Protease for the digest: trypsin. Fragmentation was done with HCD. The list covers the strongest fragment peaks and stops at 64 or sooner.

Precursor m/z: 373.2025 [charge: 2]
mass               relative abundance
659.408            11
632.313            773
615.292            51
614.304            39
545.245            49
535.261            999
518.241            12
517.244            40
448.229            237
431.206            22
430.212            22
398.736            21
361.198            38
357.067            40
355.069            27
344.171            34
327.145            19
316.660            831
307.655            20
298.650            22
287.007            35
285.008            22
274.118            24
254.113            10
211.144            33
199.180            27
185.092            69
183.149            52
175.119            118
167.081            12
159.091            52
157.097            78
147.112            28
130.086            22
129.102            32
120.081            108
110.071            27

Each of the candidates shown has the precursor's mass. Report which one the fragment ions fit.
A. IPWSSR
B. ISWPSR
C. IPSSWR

It is C, IPSSWR. Totals of matched b and y ions: 5 for A, 3 for B and 7 for C.

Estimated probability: 0.99
Interpreted peaks:
- 157.097: int PS-CO
- 159.091: Imm-W
- 167.081: int PS-H2O
- 175.119: y1
- 183.149: a2
- 185.092: int PS
- 211.144: b2
- 274.118: int SW
- 307.655: y5-H2O^2
- 316.660: y5^2
- 344.171: y2-NH3
- 361.198: y2
- 431.206: y3-NH3
- 448.229: y3
- 535.261: y4
- 614.304: y5-H2O
- 615.292: y5-NH3
- 632.313: y5